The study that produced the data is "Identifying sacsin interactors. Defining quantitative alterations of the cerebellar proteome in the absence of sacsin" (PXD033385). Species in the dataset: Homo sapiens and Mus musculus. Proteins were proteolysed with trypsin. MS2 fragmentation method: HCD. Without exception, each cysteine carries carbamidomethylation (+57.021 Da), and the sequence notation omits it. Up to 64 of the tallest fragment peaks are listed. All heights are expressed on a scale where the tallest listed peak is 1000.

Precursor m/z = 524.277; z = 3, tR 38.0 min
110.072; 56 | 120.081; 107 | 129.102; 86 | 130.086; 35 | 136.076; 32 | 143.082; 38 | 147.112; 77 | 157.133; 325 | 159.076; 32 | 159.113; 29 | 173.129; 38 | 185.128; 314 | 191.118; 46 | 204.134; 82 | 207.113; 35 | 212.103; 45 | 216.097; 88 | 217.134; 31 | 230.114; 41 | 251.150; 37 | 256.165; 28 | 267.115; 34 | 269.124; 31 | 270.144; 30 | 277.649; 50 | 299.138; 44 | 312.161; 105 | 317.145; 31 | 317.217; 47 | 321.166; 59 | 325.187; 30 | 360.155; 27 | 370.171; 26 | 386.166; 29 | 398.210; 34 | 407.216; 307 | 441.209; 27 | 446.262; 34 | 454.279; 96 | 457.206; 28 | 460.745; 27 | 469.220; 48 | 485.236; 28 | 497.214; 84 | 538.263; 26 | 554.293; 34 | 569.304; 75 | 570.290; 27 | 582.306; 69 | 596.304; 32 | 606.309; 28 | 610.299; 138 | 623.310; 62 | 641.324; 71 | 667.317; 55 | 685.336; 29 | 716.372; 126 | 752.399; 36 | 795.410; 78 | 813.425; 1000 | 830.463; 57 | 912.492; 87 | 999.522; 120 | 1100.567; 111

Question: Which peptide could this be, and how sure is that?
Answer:
1. LAASQTSVPFDHLGK: almost certain

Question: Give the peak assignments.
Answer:
y1 147.11
y2 204.13
y3 317.22
y3 2+ 159.11
y4 454.28
y5 569.30
y6 716.37
y7 813.43
y7 2+ 407.22
y8 912.49
y9 999.52
y10 1100.57
b2 185.13
b3 256.17
y1-H2O 129.10
y1-NH3 130.09
y7-H2O 795.41
y7-H2O 2+ 398.21
y11-NH3 2+ 606.31
y13-NH3 2+ 685.34
b4-H2O 325.19
b6-H2O 554.29
b7-H2O 641.32
a2 157.13
int AA 143.08
int AS 159.08
int QT-H2O 212.10
int SQ 216.10
int QT 230.11
int HL 251.15
int SQT 317.15
int PFD 360.16
int PFDH 497.21
int PFDHL 610.30
int PFDHLG 667.32
imm. H 110.07
imm. F 120.08

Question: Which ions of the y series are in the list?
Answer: y1, y2, y3, y4, y5, y6, y7, y8, y9 and y10.

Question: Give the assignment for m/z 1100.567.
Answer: Assignment for m/z 1100.567: y10, i.e. the last 10 residues (TSVPFDHLGK), charge 1+.

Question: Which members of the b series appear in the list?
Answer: b2 and b3.